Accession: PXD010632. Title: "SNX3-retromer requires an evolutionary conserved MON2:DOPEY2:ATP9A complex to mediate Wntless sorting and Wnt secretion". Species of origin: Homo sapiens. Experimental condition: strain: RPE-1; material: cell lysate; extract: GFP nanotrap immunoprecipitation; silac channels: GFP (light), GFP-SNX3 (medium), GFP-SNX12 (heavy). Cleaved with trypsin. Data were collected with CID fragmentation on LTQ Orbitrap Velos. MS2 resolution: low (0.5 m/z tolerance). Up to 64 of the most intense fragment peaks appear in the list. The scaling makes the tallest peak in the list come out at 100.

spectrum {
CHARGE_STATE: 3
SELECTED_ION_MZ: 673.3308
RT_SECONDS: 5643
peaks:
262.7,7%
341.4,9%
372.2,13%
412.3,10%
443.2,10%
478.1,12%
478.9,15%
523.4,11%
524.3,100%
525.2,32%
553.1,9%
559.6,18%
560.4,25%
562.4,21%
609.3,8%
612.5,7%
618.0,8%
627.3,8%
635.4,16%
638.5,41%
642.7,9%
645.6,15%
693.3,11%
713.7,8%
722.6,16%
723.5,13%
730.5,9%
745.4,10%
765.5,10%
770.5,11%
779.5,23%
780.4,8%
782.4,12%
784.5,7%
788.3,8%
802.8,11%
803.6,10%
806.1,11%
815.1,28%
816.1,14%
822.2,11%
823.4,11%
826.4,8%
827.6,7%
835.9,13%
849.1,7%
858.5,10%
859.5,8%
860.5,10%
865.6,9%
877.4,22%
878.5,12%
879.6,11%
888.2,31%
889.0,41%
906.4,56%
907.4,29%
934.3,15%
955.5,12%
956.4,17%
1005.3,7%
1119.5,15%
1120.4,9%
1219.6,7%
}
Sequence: ELFALHPSPDEEEPIER(+10.01) (0.90)
Molecular formula: C83[13C]6H134N18[15N]4O31 | Theoretical neutral mass: 2016.9668 Da | Precursor error: +1.9 ppm | Bonds covered: 6 of 16 | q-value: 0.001 | Protein match: Dedicator of cytokinesis protein 7 (DOCK7, Q96N67) | Position in protein: 234-250 | Protein's organism: Homo sapiens | Order not shown by the fragments: E1-L2, L5-S8, P9-E11, P14-R17
Assigned peaks: 262.7 [y4++] | 372.2 [b3-H2O] | 443.2 [b4-H2O] | 524.3 [y4] | 525.2 [y4 M+1] | 562.4 [y9++] | 635.4 [y5-H2O] | 779.5 [y13++] | 782.4 [y6] | 815.1 [y14++] | 888.2 [y15++]